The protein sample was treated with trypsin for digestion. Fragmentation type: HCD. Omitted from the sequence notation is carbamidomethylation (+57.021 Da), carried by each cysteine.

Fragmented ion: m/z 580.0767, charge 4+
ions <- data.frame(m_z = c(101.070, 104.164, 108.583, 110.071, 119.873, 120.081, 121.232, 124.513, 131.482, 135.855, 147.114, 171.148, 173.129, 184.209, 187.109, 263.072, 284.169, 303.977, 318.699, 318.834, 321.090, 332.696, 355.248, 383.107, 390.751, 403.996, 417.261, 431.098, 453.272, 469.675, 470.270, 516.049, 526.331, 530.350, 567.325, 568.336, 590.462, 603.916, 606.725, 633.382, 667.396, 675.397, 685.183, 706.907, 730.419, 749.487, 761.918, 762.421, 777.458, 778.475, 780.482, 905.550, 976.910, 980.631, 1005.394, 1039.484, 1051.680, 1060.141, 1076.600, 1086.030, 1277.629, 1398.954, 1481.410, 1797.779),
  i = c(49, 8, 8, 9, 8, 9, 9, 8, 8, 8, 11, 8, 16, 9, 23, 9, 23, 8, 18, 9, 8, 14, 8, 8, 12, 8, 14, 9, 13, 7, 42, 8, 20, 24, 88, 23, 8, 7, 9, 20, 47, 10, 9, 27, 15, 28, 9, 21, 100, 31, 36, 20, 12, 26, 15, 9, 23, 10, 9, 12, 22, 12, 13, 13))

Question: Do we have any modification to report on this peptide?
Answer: The answer is yes: oxidation on M9.

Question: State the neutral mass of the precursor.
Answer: 2316.278 Da, found by subtracting 1.00728 from the m/z and multiplying the difference by 4.

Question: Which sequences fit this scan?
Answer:
1. VVRDPPLQM[Oxidation]DVASILHLNRK: 99%

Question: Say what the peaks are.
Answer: imm Q (101.070); imm H (110.071); y1 (147.114); a2 (171.148); M[Oxidation]D internal (263.072); b5²⁺ (284.169); b6²⁺ (332.696); b3 (355.248); y6²⁺ (390.751); y3 (417.261); b8²⁺ (453.272); b4 (470.270); y9²⁺ (526.331); y4 (530.350); b5 (567.325); y11²⁺ (633.382); y5 (667.396); y12²⁺ (706.907); y13-H2O²⁺ (761.918); y13-NH3²⁺ (762.421); b7 (777.458); y6 (780.482)

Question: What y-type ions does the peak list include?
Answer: y1, y3, y4, y5, y6, y9, y11 and y12.